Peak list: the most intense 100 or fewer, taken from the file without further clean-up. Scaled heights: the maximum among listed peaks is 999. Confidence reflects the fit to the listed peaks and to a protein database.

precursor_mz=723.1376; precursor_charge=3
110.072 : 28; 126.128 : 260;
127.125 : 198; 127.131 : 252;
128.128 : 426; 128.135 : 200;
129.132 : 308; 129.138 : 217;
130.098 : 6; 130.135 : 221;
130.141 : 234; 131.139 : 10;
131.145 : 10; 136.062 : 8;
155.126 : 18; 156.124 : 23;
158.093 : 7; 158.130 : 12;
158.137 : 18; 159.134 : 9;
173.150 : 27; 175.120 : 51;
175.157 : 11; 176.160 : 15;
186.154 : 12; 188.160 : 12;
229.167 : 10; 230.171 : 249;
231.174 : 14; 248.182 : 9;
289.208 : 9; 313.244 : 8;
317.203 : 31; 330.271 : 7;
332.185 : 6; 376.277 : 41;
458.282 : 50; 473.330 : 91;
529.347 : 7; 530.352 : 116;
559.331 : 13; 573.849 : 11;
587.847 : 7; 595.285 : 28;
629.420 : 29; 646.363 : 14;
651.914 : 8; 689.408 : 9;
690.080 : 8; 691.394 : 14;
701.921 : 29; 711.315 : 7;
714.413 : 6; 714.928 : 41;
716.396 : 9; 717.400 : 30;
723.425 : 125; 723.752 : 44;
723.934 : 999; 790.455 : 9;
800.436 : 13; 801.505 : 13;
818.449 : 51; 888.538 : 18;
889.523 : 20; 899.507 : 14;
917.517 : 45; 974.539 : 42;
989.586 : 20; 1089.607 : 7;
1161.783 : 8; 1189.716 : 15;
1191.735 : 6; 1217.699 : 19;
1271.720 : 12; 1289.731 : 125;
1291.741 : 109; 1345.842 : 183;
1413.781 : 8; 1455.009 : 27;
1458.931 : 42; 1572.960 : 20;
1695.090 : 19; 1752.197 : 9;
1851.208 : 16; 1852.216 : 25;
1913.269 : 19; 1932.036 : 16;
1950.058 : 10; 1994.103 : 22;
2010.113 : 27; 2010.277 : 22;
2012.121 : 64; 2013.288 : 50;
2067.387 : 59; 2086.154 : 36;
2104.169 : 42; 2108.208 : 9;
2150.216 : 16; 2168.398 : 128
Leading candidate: [TMT6plex]-SPAK[Succinyl]PK[TMT6plex]AVK[TMT6plex]PK[TMT6plex] (uncertain, 40%) / another sequence or form (uncertain, 60%)
Precursor neutral mass: 2166.391 Da
Interpreted peaks: {"126.128": "reporter", "127.125": "reporter", "127.131": "reporter", "128.128": "reporter", "128.135": "reporter", "129.132": "reporter", "129.138": "reporter", "130.135": "reporter", "130.141": "reporter", "131.139": "reporter", "131.145": "reporter", "230.171": "intact tag", "231.174": "intact tag M+1", "289.208": "a1", "317.203": "b1", "376.277": "y1", "473.330": "y2", "1455.009": "y7", "1695.090": "b9", "1851.208": "y10", "1852.216": "y10 M+1"}

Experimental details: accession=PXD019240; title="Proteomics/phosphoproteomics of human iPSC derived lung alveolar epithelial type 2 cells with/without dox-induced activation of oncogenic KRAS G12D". The biological source of the sample is Homo sapiens. The sample: strain: iPSC line with NKX2-1 GFP and SFTPC tdTomato reporters; material: iPSC-derived alveolar epithelial type 2 cells; genotype: doxycycline-inducible KRAS G12D in AAVS1; extract: whole proteome; tmt mix: doxycycline vs vehicle. Enzymatic digestion was performed using trypsin. Instrument | Q Exactive HF-X. Fragments with a clear isotope pattern were recalculated as singly charged ions.